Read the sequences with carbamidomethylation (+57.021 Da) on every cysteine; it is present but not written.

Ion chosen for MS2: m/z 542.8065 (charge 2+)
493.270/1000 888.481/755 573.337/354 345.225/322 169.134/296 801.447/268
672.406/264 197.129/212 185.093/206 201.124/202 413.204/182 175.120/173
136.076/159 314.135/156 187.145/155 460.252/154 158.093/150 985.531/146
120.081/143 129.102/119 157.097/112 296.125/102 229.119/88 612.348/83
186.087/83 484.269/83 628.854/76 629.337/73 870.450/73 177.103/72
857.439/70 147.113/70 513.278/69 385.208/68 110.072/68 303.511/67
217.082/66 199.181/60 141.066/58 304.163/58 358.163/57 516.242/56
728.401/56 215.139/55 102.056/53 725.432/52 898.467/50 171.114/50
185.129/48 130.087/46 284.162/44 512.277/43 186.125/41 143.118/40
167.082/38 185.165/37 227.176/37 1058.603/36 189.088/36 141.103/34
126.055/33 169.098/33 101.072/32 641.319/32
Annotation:
y1 +R 175.120
y3 +GL 345.225
y4 +D 460.252
y5 +I 573.337
y6 +V 672.406
y7 +E 801.447
y8 +S 888.481
y9 +P 985.531
y9 2+ 493.270
b2 +VP 197.129
b3 +S 284.162
b4 +E 413.204
b5 +V 512.277
y1-NH3 158.093
y9-H2O 2+ 484.269
a2 169.134
a4 385.208
internal GL-CO 143.118
internal PS-CO 157.097
internal PS-H2O 167.082
internal GL 171.114
internal PS 185.093
internal SE-CO 189.088
internal EV-CO 201.124
internal SE 217.082
internal EV 229.119
internal PSE-H2O 296.125
internal PSE 314.135
internal PSEVID 641.319
immonium E 102.056
Assignment: VPSEVIDGLR
How sure: very strong, 99%
Modifications: none
Calculated monoisotopic mass: 1083.5924 Da
Error: +5.5 ppm
Explained intensity: 72%
Backbone bonds with an ion: 8 of 9
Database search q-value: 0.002
Protein match: Citrate synthase (citZ, A0ABT6TCM1)
Neutral mass: 1083.598 Da
Residues the ladder does not order: G8-L9

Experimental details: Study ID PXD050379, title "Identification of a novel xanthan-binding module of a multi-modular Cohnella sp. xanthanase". The sample originates from Cohnella sp. Culture supernatants in LDS buffer, short NuPAGE run, in-gel trypsin digestion; nanoLC C18 110 min gradient on Q Exactive HF-X, positive DDA HCD; MaxQuant LFQ. Conditions of this sample: strain: 56 VKM B-36720; genome: JAZDQE000000000; material: culture supernatant (secretome); extract: in-gel tryptic digest. Cleavage enzyme: trypsin. Fragmentation: HCD.